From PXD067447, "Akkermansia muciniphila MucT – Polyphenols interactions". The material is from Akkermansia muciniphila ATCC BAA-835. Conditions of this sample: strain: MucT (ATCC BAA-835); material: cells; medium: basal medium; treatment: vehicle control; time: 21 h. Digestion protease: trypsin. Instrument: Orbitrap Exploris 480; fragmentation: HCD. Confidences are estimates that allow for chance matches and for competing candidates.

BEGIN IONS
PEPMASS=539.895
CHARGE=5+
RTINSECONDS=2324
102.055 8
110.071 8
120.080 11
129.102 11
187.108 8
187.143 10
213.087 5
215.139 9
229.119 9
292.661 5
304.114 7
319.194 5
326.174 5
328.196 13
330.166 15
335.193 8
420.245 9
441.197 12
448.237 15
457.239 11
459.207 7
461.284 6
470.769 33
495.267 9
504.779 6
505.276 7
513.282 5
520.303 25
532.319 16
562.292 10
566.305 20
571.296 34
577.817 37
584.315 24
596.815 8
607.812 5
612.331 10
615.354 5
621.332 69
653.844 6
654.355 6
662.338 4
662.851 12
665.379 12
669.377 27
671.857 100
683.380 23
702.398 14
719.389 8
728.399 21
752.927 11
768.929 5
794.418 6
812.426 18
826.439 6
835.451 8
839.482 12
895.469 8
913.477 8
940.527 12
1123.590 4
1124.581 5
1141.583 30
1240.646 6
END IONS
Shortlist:
1) ELRNAVETLDVITSDVTGIHATGRK	firm, 99%
Modified residues: none | Elemental formula: C114H195N35O40 | Monoisotopic mass: 2694.4301 Da | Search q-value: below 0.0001 | Protein match: Uncharacterized protein (Amuc_0513, B2UNY1) | Protein's organism: Akkermansia muciniphila | Precursor neutral mass: 2694.439 Da
Annotated peaks:
  102.055 a1
  110.071 immonium H
  129.102 y1-H2O
  215.139 a2
  229.119 internal-VE
  292.661 b5++
  304.114 internal-TSD
  330.166 internal-VET
  335.193 y6++
  420.245 y8++
  448.237 y13+++
  457.239 b8++
  459.207 internal-ETLD
  461.284 y4
  470.769 y9++
  495.267 b4-H2O
  504.779 b9-H2O++
  505.276 b9-H2O++ iso1
  513.282 b4
  520.303 y10++
  532.319 y5
  562.292 b10-H2O++
  566.305 b5-H2O
  571.296 b10++
  577.817 y11++
  584.315 b5
  612.331 y12-H2O++
  621.332 y12++
  662.851 y13-H2O++
  665.379 b6-H2O
  669.377 y6
  671.857 y13++
  683.380 b6
  719.389 b13-NH3++
  728.399 y14++
  768.929 y15-H2O++
  794.418 b7-H2O
  812.426 b7
  826.439 y16-H2O++
  835.451 y16++
  839.482 y8
  895.469 b8-H2O
  913.477 b8
  940.527 y9
  1141.583 b10
  1240.646 b11